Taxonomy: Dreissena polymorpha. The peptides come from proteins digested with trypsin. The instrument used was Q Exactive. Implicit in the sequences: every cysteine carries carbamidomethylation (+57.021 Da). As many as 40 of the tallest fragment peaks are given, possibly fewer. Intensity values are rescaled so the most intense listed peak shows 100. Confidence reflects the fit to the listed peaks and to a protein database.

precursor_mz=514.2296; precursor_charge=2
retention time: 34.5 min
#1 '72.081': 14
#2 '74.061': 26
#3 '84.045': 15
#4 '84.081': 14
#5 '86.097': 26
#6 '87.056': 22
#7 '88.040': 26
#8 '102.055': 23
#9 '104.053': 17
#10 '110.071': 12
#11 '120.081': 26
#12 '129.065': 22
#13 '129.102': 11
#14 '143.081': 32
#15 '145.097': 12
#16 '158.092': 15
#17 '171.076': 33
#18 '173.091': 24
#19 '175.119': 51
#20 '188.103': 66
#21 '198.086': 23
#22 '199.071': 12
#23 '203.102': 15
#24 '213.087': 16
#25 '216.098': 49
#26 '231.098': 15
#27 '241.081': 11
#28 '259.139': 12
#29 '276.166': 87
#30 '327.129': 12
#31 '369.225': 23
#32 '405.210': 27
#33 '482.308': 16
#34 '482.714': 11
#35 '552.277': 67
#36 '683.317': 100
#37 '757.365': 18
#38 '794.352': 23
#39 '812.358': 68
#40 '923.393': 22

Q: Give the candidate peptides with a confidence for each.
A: NTEMFETR, probability 99%

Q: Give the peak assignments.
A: 74.061 is immonium T, 84.045 is immonium E-H2O, 87.056 is a(1), 102.055 is immonium E, 104.053 is immonium M, 120.081 is immonium F, 158.092 is y(1)-NH3, 175.119 is y(1), 188.103 is a(2), 198.086 is b(2)-H2O, 199.071 is b(2)-NH3, 203.102 is internal TE-CO, 213.087 is internal TE-H2O, 216.098 is b(2), 231.098 is internal TE, 259.139 is y(2)-NH3, 276.166 is y(2), 327.129 is b(3)-H2O, 405.210 is y(3), 552.277 is y(4), 683.317 is y(5), 794.352 is y(6)-H2O, 812.358 is y(6)

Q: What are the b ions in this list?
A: b2.

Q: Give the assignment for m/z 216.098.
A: Ion b(2) is the peak at m/z 216.098: the first 2 residues (NT), charge 1+.